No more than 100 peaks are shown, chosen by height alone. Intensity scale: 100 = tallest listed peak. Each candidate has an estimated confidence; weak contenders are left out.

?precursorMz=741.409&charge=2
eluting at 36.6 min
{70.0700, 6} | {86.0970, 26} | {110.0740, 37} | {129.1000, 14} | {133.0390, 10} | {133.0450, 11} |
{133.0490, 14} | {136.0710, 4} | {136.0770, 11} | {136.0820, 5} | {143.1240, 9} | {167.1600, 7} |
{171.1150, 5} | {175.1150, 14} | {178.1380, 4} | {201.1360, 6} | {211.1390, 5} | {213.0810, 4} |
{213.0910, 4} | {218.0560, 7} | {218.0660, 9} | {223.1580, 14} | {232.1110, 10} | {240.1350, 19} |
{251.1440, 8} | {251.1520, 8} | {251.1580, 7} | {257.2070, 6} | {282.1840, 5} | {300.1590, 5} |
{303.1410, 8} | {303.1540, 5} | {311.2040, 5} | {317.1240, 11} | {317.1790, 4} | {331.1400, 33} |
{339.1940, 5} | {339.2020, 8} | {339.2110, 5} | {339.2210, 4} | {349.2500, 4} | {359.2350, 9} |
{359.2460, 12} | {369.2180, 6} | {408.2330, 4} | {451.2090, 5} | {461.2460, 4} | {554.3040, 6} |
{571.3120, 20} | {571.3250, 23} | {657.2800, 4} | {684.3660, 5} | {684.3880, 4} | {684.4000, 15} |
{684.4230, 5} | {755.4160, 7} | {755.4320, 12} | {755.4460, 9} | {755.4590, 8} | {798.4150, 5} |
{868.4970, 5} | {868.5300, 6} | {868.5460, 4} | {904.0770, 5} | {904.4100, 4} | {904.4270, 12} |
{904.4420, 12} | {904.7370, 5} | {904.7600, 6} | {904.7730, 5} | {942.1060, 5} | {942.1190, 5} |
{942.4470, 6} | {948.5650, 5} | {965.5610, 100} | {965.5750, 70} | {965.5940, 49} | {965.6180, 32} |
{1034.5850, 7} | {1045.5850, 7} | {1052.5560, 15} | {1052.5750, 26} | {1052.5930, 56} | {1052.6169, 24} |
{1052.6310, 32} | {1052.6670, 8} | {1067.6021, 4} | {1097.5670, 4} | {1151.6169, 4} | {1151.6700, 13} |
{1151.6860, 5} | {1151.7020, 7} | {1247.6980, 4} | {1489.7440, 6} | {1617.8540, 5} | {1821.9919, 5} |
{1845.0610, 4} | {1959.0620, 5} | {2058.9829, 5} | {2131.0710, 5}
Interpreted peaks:
359.2350 → y(3) +IAR
571.3250 → y(5) +PD
684.4000 → y(6) +L
755.4460 → y(7) +A
868.5300 → y(8) +L
965.5750 → y(9) +P
1052.6169 → y(10) +S
1151.6860 → y(11) +V
171.1150 → b(2) +IG
331.1400 → b(3) +C(cam)
798.4150 → b(8)
554.3040 → y(5)-NH3
369.2180 → y(7)-H2O++
948.5650 → y(9)-NH3
1034.5850 → y(10)-H2O
303.1540 → a(3)
282.1840 → int. PLA
300.1590 → int. DIA
86.0970 → imm L/I
133.0450 → imm C(cam)
Top candidate: IGC(cam)VSPLALPDIAR
Conf.: very strong, 99%
Calculated mass: 1480.8072 Da
Share of listed intensity explained: 24%
Backbone bonds with an ion: 9 of 13
Measured neutral mass: 1480.803 Da

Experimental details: This one is from Streptomyces globisporus. Streptomyces isolates from the rhizosphere of wild medicinal plants are screened for novel bioactive compounds, with shotgun proteomics used to support discovery and characterization. Isolates were grown in ISP-4 broth for three days and their intracellular proteins were profiled. Sample details: material: mycelium; setting: rhizosphere isolate of wild medicinal plants; medium: ISP-4 broth; time: 3 days growth; extract: intracellular proteins, tryptic digest. Proteolysis was carried out with trypsin. Measurements were performed with TripleTOF 5600 as the instrument.